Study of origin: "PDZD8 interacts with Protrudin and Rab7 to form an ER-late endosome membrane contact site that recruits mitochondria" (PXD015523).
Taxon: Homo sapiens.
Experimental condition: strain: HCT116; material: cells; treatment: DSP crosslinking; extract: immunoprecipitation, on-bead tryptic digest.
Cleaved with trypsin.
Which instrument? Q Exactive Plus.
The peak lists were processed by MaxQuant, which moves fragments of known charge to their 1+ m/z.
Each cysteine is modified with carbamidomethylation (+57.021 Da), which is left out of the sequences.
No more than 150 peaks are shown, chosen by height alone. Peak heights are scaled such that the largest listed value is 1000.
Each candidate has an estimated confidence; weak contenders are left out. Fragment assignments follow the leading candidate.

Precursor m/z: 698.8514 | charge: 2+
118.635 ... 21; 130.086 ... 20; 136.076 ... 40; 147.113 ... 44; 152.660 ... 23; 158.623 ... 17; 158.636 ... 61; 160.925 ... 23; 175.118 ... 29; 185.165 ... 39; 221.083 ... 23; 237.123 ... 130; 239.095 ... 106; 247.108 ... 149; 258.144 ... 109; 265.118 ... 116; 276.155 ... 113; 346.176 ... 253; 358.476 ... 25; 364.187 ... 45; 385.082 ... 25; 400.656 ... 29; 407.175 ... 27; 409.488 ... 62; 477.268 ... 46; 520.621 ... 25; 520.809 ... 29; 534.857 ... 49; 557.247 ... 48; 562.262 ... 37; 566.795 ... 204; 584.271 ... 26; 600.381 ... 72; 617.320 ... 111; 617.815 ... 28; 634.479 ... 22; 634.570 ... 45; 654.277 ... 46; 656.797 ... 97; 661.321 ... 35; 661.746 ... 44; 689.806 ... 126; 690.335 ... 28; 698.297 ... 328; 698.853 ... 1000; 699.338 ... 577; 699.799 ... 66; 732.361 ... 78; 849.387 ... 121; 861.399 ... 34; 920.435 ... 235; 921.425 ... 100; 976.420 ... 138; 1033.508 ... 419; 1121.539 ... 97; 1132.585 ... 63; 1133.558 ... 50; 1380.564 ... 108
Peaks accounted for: 147.113 -> y(1) | 276.155 -> y(2) | 849.387 -> y(7) | 920.435 -> y(8) | 1033.508 -> y(9) | 1132.585 -> y(10) | 566.795 -> y(10)++ | 617.320 -> y(11)++ | 265.118 -> b(2) | 364.187 -> b(3) | 477.268 -> b(4) | 1121.539 -> b(10) | 130.086 -> y(1)-NH3 | 258.144 -> y(2)-H2O | 247.108 -> b(2)-H2O | 346.176 -> b(3)-H2O | 237.123 -> a(2) | 690.335 -> p-NH3++ | 698.853 -> p++ | 136.076 -> immonium Y
Leading candidate: YTVLAENKSDEK - 99%
Monoisotopic mass: 1395.6882 Da
Explained intensity: 55%
Bond coverage: 7 of 11
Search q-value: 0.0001
Source protein: Splicing factor, suppressor of white-apricot homolog (SFSWAP, Q12872)
Position in protein: 265-276
Protein's organism: Homo sapiens
Precursor neutral mass: 1395.688 Da
Order not fixed by the main ion series: E6-D10